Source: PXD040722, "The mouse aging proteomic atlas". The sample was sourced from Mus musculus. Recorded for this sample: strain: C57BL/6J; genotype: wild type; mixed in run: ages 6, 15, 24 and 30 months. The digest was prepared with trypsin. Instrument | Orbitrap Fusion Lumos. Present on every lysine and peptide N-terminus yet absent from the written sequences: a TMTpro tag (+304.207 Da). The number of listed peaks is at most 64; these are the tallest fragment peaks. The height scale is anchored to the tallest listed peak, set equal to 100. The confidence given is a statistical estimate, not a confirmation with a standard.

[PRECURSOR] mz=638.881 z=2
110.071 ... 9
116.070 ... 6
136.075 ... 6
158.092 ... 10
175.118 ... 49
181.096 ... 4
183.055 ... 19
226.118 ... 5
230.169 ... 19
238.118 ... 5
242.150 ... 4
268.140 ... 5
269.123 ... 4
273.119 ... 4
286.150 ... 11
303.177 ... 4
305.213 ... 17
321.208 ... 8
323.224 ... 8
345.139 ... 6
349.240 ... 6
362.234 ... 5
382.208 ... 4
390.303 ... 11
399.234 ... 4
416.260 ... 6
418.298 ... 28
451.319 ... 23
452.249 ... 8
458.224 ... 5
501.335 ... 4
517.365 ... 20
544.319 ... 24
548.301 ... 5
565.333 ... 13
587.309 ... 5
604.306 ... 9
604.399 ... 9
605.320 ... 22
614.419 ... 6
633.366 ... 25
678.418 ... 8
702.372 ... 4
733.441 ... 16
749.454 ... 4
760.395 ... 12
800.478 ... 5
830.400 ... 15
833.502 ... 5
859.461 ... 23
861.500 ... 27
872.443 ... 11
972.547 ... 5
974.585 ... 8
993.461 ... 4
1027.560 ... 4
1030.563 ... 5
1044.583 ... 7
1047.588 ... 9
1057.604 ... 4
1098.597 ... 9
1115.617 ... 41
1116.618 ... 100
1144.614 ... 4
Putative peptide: IVSEQLQR
Confidence: 99%
PTMs: only the fixed ones
Theoretical neutral mass: 1275.7471 Da
Share of listed intensity explained: 38%
From protein: Centrosomal protein of 135 kDa (Cep135, Q6P5D4)
Location: 671-678
Identified fragments: 158.092 is y1-17, 175.118 is y1, 286.150 is y2-17, 303.177 is y2, 305.213 is whole tag, 345.139 is internal SEQ, 390.303 is a1, 399.234 is y3-17, 416.260 is y3, 418.298 is b1, 458.224 is internal SEQL, 517.365 is b2, 544.319 is y4, 604.399 is b3, 733.441 is b4, 760.395 is y6, 833.502 is a5, 859.461 is y7, 861.500 is b5, 974.585 is b6